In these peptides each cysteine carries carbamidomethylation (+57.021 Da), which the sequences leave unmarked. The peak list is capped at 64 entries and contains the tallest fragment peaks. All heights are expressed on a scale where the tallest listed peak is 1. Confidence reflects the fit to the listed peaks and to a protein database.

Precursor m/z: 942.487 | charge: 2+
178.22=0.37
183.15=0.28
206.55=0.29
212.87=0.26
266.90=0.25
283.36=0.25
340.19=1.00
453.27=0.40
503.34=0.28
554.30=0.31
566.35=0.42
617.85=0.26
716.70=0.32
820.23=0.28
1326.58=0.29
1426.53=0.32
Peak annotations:
b3: 340.19
b5: 566.35
b4: 453.27
y4: 554.30
a2: 183.15
Call: (+26)-LAELLAYISENSPFYK
Confidence in the match: low, 40%

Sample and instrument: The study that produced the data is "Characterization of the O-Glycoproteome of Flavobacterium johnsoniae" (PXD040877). The specimen is from Flavobacterium johnsoniae UW101. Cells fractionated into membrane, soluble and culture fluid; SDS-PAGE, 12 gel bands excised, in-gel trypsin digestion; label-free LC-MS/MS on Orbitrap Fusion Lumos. Conditions of this sample: strain: UW101; material: soluble fraction; extract: SDS-PAGE gel bands, trypsin digest. The protein sample was treated with trypsin for digestion. Note that the instrument was Orbitrap Fusion Lumos.